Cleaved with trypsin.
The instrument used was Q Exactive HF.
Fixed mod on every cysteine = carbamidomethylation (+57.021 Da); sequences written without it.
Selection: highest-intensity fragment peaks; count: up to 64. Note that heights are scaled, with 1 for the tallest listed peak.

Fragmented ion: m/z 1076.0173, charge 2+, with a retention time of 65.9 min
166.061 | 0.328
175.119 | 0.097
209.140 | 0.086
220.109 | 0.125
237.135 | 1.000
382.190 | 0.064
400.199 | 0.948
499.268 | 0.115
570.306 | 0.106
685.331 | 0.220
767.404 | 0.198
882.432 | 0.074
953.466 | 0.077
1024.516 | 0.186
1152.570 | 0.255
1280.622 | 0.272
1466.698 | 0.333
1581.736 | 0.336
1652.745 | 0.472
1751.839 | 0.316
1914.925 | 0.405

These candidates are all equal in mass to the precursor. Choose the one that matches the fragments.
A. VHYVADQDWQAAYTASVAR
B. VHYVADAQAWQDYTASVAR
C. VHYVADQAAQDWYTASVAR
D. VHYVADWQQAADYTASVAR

Best fit: D
How many b and y ions match? 12 for A, 13 for B, 13 for C and 17 for D.

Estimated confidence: near certain
Identified fragments: 175.119 (y1), 767.404 (y7), 882.432 (y8), 953.466 (y9), 1024.516 (y10), 1152.570 (y11), 1280.622 (y12), 1466.698 (y13), 1581.736 (y14), 1652.745 (y15), 1751.839 (y16), 1914.925 (y17), 237.135 (b2), 400.199 (b3), 499.268 (b4), 570.306 (b5), 685.331 (b6), 382.190 (b3-18), 209.140 (a2)